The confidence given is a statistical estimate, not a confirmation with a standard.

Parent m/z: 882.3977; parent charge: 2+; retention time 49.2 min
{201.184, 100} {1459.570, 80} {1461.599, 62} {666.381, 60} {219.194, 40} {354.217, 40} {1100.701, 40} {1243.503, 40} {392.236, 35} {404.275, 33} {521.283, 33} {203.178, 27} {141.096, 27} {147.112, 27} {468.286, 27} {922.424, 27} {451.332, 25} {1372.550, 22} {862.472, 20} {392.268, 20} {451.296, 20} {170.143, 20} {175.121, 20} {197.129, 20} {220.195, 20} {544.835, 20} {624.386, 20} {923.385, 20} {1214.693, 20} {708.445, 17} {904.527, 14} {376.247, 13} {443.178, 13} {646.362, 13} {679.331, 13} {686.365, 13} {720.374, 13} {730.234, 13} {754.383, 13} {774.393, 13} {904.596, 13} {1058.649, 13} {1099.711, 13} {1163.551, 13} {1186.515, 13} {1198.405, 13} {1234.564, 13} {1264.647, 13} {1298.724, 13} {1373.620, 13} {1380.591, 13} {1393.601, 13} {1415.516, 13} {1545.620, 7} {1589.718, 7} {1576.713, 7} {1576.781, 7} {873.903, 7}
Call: (+304.21)-SEGTYC(+45.99)C(+45.99)GPVPVR
Match probability: 0.90
Calculated monoisotopic mass: 1762.7818 Da
Cleavages seen: 4 of 12
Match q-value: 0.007
Protein match: Protein-glutamine gamma-glutamyltransferase 2 (TGM2, P21980)
Residues: 365-377
Protein's organism: Homo sapiens
Observed mass: 1762.781 Da
Order not fixed by the main ion series: G3-C7, G8-V12
Interpreted peaks:
175.121,y1
354.217,y3-NH3
521.283,b2
624.386,y6
1243.503,y11
1372.550,y12

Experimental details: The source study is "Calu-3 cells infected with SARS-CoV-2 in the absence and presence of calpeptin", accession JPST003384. Species of origin: Homo sapiens. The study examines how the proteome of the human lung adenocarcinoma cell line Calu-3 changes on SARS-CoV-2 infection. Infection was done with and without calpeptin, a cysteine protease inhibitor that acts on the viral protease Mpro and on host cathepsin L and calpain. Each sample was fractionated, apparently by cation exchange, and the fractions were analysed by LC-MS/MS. The sample: strain: Calu-3; material: cells. Digestion of the proteins employed trypsin. Spectra were acquired on TripleTOF 5600.